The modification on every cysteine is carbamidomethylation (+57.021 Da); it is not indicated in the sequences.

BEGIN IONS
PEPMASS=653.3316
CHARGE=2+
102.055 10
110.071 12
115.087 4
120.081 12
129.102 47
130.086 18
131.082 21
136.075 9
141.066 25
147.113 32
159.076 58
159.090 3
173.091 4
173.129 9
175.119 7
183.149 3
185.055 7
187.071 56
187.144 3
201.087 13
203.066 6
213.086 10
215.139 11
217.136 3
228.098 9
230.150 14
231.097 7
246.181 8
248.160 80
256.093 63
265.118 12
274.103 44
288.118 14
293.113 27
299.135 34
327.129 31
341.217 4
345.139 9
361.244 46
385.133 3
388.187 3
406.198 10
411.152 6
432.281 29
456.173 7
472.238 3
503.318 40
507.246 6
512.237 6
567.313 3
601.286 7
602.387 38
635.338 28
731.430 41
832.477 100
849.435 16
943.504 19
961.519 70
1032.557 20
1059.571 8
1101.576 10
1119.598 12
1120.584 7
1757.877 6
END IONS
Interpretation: ADSAETEVAALTK
Confidence: 99%
Runners-up: n/a
Chemical formula: C54H92N14O23; Monoisotopic mass: 1304.6460 Da; Precursor mass error: +2.0 ppm; Share of listed intensity explained: 76%; Cleavages seen: 11 of 12; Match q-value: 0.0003; Source protein: Tropomyosin (NEMVEDRAFT_v1g237239, Q6S5G5); Species: Nematostella vectensis; Neutral mass: 1304.649 Da; Order taken from the database: A1-D2
Peak assignments: imm E at 102.06; y1-H2O at 129.10; y1-NH3 at 130.09; y1 at 147.11; a2 at 159.08; int AE-CO at 173.09; int DS-H2O at 185.06; b2 at 187.07; int LT-CO at 187.14; int AE at 201.09; int DS at 203.07; int ET-H2O at 213.09; int LT at 215.14; y2-H2O at 230.15; int ET at 231.10; y2 at 248.16; b3-H2O at 256.09; b3 at 274.10; int SAE at 288.12; b4-H2O at 327.13; b4 at 345.14; y3 at 361.24; y4 at 432.28; b5-H2O at 456.17; y5 at 503.32; y6 at 602.39; y7 at 731.43; y8 at 832.48; y9-H2O at 943.50; y9 at 961.52; y10 at 1032.56; y11-H2O at 1101.58; y11 at 1119.60

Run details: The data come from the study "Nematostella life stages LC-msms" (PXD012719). Material from Nematostella vectensis was analysed. Proteolysis: trypsin. The instrument used was Q Exactive. The software merged each recognised isotope cluster into one peak at charge 1.